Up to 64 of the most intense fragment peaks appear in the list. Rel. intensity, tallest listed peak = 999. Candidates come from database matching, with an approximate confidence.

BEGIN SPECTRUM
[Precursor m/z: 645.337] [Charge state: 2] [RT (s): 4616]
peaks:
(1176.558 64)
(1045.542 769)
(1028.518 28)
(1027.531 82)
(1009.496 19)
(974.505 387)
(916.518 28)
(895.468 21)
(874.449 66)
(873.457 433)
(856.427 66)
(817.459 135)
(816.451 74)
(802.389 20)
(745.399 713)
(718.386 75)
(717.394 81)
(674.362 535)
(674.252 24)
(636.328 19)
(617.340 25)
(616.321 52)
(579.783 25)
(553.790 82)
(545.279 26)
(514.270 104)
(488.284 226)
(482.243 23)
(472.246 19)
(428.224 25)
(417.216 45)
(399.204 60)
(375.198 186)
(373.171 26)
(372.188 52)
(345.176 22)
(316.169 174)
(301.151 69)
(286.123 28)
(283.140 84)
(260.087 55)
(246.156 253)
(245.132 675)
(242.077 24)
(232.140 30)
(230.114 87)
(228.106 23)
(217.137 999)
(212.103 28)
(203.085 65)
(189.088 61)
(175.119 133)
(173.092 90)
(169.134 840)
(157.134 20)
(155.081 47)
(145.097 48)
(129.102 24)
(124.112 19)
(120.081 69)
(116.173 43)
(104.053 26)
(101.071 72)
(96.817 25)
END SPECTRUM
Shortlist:
- LMATQAWLEAR (99%)
Modifications: none | Formula: C57H92N16O16S | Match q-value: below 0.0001 | Species: Escherichia coli | Precursor neutral mass: 1288.659 Da | Order not shown by the fragments: L1-M2
Fragment annotation: 101.071 immonium Q, 104.053 immonium M, 145.097 int. AT-CO, 155.081 int. AT-H2O, 173.092 int. AT, 175.119 y1, 203.085 int. MA, 212.103 int. TQ-H2O, 217.137 a2, 230.114 int. TQ, 245.132 b2, 246.156 y2, 283.140 int. ATQ-H2O, 301.151 int. ATQ, 316.169 b3, 372.188 int. ATQA, 375.198 y3, 399.204 b4-H2O, 417.216 b4, 428.224 y7-H2O^2+, 488.284 y4, 514.270 y9-H2O^2+, 545.279 b5, 636.328 prec-H2O^2+, 674.362 y5, 745.399 y6, 802.389 b7, 856.427 y7-NH3, 873.457 y7, 974.505 y8, 1027.531 y9-H2O, 1028.518 y9-NH3, 1045.542 y9

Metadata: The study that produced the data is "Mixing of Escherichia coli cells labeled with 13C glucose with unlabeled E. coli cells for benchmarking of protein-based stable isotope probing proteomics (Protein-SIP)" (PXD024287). Species of origin: Escherichia coli. Conditions of this sample: strain: K-12; material: cell pellet; medium: M9 minimal medium with glucose. The proteins were cleaved with trypsin. Instrument and fragmentation method: Q Exactive Plus, HCD.